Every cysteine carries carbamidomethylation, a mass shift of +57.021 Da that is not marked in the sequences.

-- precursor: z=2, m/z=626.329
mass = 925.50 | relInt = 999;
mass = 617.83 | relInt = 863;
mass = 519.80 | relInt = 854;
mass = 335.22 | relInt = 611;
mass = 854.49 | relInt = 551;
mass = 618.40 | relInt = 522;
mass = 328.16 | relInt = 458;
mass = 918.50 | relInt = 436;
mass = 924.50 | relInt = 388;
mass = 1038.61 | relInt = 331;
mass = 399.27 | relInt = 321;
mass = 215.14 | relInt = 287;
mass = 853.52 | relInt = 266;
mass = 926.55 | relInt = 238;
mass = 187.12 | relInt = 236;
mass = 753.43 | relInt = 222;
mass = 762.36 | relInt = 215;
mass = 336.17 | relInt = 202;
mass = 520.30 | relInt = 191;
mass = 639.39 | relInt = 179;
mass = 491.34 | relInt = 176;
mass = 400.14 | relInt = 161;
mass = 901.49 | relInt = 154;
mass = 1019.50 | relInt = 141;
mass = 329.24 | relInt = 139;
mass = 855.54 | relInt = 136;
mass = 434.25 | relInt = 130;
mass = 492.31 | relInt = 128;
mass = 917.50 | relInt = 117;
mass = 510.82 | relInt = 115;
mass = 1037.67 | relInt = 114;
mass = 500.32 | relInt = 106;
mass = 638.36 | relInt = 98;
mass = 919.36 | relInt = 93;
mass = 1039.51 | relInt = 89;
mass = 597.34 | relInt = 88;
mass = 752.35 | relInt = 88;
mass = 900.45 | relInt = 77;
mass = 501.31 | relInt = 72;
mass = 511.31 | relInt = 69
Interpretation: DVIATNFGVTSK [99%]
Modified residues: none
Molecular formula: C55H90N14O19
Order not fixed by the main ion series: D1-V2, T10-K12
Fragment annotation:
335.22  y3
328.16  b3
924.50  y9
399.27  b4
215.14  b2
853.52  y8
187.12  a2
491.34  y5
1019.50  y10-H2O
434.25  y4
917.50  b9
1037.67  y10
500.32  b5
638.36  y6
597.34  b6-NH3
752.35  y7
900.45  b9-NH3

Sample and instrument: Sample source (organism): Prymnesium parvum. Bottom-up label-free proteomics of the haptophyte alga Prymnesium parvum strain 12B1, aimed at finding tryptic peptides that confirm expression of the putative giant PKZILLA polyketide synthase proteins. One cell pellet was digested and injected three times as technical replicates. Recorded for this sample: strain: 12B1; material: lyophilized cell pellet; extract: tryptic peptides (urea/SDS lysate). Digestion was done with trypsin. The measurements used Orbitrap Fusion as the mass spectrometer and CID for fragmentation. The fragment scans are low resolution (about ±0.5 m/z).